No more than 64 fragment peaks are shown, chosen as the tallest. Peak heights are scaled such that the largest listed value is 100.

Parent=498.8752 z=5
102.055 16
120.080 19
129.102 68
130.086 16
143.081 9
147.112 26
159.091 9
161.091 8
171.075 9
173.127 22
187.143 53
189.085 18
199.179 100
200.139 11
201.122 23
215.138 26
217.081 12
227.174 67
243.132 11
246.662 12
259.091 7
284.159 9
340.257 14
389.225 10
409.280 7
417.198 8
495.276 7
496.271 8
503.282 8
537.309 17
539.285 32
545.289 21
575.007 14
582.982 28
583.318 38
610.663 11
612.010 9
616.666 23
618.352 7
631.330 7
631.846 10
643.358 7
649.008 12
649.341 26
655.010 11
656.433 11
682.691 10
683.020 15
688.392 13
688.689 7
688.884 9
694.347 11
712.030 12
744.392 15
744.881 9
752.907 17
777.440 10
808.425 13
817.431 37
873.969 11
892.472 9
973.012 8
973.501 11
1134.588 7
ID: LILSTDTLEELKEIDKGMWKK (99%)
Modifications: none
Formula: C112H188N26O35S
Error: -2.2 ppm
Explained intensity: 77%
Bonds covered: 16 of 20
Measured neutral mass: 2489.340 Da
Stretches of unproven order: G17-K20
Assignments: 102.06 imm. E, 129.10 y1-H2O, 130.09 y1-NH3, 147.11 y1, 159.09 imm. W, 161.09 internal-ST-CO, 171.08 internal-ST-H2O, 173.13 internal-LS-CO, 187.14 internal-TL-CO, 189.09 internal-ST, 199.18 a2, 201.12 internal-LS, 215.14 internal-TL, 217.08 internal-TD, 227.17 b2, 243.13 internal-LE, 259.09 internal-EE, 340.26 b3, 389.23 y6++, 409.28 b4-H2O, 417.20 internal-LSTD, 495.28 p-H2O^5, 503.28 y8++, 545.29 y13+++, 582.98 y14+++, 583.32 y14+++ M+1, 616.67 y15+++, 631.85 y10++, 643.36 b6, 649.34 y5, 655.01 y16+++, 688.39 y11++, 688.69 y17+++, 744.39 y12-NH3++, 752.91 y12++, 777.44 y6, 808.43 y13-H2O++, 817.43 y13++, 873.97 y14++, 892.47 y7, 973.01 y16-H2O++, 973.50 y16-NH3++, 1134.59 y9

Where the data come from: Derived from Homo sapiens. Protease: trypsin. Precursors were fragmented using HCD.